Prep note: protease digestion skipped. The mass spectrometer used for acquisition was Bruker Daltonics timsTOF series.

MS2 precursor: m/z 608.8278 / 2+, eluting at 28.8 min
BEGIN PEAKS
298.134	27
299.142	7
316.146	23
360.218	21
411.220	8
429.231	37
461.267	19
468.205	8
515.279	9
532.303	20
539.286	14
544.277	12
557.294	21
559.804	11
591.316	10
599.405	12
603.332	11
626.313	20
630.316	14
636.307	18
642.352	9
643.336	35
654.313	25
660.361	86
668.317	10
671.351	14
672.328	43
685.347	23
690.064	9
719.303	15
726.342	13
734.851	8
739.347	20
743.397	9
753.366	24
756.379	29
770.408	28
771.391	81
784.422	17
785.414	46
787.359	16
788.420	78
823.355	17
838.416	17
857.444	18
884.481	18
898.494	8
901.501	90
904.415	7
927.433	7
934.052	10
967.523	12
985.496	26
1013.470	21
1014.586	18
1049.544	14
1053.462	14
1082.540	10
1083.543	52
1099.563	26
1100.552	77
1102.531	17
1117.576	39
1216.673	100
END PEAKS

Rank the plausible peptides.
DSIIQQATKNV
Certainty: confident

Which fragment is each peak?
b3-H2O: 298.134
b3-H2O isotope: 299.142
b3: 316.146
y3: 360.218
b4-H2O: 411.220
b4: 429.231
y4: 461.267
y5-NH3: 515.279
y5: 532.303
b5-H2O: 539.286
b5: 557.294
y6-H2O: 642.352
y6-NH3: 643.336
y6: 660.361
b6-NH3: 668.317
b6: 685.347
b7-NH3: 739.347
b7: 756.379
y7-H2O: 770.408
y7-NH3: 771.391
y7: 788.420
y8-NH3: 884.481
y8: 901.501
b9-H2O: 967.523
y9: 1014.586
b10-NH3: 1082.540
b10: 1099.563